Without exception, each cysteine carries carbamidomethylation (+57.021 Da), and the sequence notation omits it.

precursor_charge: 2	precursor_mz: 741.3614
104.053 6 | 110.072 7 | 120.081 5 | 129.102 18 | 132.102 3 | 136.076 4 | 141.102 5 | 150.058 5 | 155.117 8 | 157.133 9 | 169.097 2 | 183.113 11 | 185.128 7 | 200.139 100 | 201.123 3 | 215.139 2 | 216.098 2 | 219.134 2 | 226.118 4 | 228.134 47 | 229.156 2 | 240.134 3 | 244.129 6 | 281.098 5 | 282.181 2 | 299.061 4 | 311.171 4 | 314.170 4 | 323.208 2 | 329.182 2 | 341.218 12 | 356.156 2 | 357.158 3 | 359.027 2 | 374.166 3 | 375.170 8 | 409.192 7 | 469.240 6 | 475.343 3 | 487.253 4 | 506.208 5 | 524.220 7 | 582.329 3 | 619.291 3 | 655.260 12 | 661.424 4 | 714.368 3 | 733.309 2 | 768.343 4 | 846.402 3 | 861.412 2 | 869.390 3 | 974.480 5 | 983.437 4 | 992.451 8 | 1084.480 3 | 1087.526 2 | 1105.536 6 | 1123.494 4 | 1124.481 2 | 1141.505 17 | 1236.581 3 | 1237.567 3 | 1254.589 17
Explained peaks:
104.053,imm. M
150.058,y1
200.139,a2
215.139,int TI
216.098,int TN
228.134,b2
244.129,int DK
281.098,y2
311.171,int NTI-H2O
323.208,b3-H2O
329.182,int NTI
341.218,b3
374.166,int GTNT
375.170,int MDK
409.192,y3
506.208,y4-H2O
524.220,y4
655.260,y5
768.343,y6
869.390,y7
983.437,y8
1084.480,y9
1123.494,y10-H2O
1124.481,y10-NH3
1141.505,y10
1236.581,y11-H2O
1237.567,y11-NH3
1254.589,y11
Top hit: NILGTNTIMDKMM
Confidence: 99%
PTMs: none
Molecular formula: C61H108N16O20S3
Error: -0.4 ppm
Protein: Heterogeneous nuclear ribonucleoprotein U (HNRNPU, Q00839)
Residues: 526-538
Species: Homo sapiens
Observed mass: 1480.708 Da
Termini: one end was not made by the enzyme

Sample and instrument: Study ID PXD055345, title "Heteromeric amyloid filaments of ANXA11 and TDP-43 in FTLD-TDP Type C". The analysed material came from Homo sapiens. Conditions of this sample: material: prefrontal cortex, sarkosyl-insoluble filament extract; clinical group: FTLD-TDP type C; extract: sarkosyl-insoluble, chymotrypsin digest; fraction: 1. Digested with chymotrypsin. Setup: Q Exactive Plus, HCD.